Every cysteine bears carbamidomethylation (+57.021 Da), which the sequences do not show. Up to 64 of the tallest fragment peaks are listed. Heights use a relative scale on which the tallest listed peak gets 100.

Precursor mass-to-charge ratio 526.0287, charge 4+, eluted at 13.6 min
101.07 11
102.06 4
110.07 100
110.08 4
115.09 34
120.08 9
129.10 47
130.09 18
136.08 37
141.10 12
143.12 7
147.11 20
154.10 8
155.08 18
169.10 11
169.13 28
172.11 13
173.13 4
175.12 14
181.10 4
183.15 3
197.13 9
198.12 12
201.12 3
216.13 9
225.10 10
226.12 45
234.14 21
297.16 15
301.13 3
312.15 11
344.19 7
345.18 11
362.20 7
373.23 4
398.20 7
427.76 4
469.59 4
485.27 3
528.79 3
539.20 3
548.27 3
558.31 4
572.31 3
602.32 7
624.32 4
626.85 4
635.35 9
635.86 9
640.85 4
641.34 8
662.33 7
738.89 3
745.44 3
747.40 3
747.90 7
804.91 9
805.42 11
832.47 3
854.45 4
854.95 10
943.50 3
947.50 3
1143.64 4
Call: PQAPVDSHGLRPALHYQSK (0.99)
Modifications: none; Formula: C93H145N29O27; Calculated monoisotopic mass: 2100.0865 Da; Mass error: -0.4 ppm; Cleavages seen: 12 of 18; Source protein: Integrin alpha-5 (ITGA5, P08648); Position in protein: 614-632; Organism: Homo sapiens; Observed mass: 2100.086 Da; Residues the ladder does not order: P1-Q2, G9-R11, P12-L14, H15-Y16
Fragment matches:
101.07 → immonium Q
110.07 → immonium H
129.10 → y1-H2O
130.09 → y1-NH3
136.08 → immonium Y
141.10 → int(AP-CO)
147.11 → y1
169.10 → int(AP)
169.13 → int(PV-CO)
197.13 → int(PV)
198.12 → a2
216.13 → y2-H2O
225.10 → int(SH)
226.12 → b2
234.14 → y2
297.16 → b3
301.13 → int(HY)
312.15 → int(PVD)
344.19 → y3-H2O
345.18 → y3-NH3
362.20 → y3
469.59 → y12(3+)
602.32 → y16(3+)
626.85 → y11-NH3(2+)
635.35 → y11(2+)
635.86 → y11(2+) isotope
662.33 → y5
738.89 → y13-NH3(2+)
747.40 → y13(2+)
804.91 → y14(2+)
854.45 → y15(2+)
943.50 → y8

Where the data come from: The sample was taken from Homo sapiens. Conditions of this sample: strain: HUVEC (primary human umbilical vein endothelial cells); material: endothelial cells; treatment: interleukin 1-beta; extract: cytoplasmic fraction; method: Q Exactive, data-dependent acquisition, label-free. Which fragmentation method? HCD.